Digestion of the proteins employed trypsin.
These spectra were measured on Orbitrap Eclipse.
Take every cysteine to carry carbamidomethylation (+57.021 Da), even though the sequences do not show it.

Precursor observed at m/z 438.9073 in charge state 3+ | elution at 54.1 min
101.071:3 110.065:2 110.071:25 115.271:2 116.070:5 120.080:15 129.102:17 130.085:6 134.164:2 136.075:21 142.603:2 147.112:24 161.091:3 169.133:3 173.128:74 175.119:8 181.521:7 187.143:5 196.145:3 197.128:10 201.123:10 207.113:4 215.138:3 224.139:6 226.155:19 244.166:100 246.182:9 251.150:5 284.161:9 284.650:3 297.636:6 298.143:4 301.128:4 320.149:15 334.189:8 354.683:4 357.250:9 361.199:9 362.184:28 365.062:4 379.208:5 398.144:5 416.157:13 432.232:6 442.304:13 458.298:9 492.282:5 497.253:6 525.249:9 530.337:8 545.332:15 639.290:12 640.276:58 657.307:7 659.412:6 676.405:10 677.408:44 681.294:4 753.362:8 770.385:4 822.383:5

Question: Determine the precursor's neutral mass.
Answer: Evaluating 3 × (m/z − 1.00728) gives 1313.700 Da.

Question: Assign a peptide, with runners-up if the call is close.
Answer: QLHYDLSTLPK
Probability correct: 0.99

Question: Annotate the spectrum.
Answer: 101.071: a1 | 110.071: immonium H | 129.102: y1-H2O | 130.085: y1-NH3 | 136.075: immonium Y | 147.112: y1 | 173.128: int(LS-CO) | 187.143: int(TL-CO) | 197.128: int(TL-H2O) | 201.123: int(LS) | 215.138: int(TL) | 224.139: b2-H2O | 226.155: y2-H2O | 244.166: y2 | 251.150: int(LH) | 301.128: int(HY) | 320.149: b5-H2O 2+ | 357.250: y3 | 361.199: b3-H2O | 362.184: b3-NH3 | 379.208: b3 | 416.157: int(HYD) | 458.298: y4 | 525.249: b4-NH3 | 545.332: y5 | 639.290: b5-H2O | 640.276: b5-NH3 | 657.307: b5 | 753.362: b6-NH3 | 770.385: b6

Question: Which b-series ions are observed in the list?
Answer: b3, b5 and b6.

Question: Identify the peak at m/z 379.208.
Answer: Identity of m/z 379.208: b3 - the first 3 residues (QLH), charge 1+.

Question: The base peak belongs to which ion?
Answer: The signal at m/z 244.166 corresponds to y2, namely the last 2 residues (PK), charge 1+.

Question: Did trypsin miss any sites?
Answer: No missed cleavages.